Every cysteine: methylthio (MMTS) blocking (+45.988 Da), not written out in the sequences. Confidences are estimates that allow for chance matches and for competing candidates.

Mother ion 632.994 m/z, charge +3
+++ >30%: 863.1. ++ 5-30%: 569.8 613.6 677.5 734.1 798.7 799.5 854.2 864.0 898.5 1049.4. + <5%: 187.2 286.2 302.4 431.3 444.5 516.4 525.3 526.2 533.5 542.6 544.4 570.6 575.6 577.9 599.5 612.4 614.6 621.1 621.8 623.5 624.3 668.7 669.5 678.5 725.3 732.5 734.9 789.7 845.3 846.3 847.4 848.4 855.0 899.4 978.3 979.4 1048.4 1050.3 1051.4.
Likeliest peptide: TAEELQAAEDKVNHLTK
Confidence in the match: confident
Modified residues: none
Formula: C80H133N23O30
Theoretical neutral mass: 1895.9589 Da
Cleavages seen: 7 of 16
Neutral mass: 1895.960 Da
Peak labels: 577.9: y10^2, 599.5: y16^3, 613.6: y11^2, 677.5: y12^2, 734.1: y13^2, 798.7: y14^2, 854.2: y15-18^2, 863.1: y15^2, 898.5: y16^2

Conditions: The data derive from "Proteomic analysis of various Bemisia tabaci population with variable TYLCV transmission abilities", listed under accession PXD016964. Derived from Bemisia tabaci. The sample: material: whole adult insects; medium: cotton seedlings. The sample was digested using trypsin. Acquisition instrument: LTQ Orbitrap Velos. Low-resolution MS/MS; allow 0.5 m/z on fragment masses.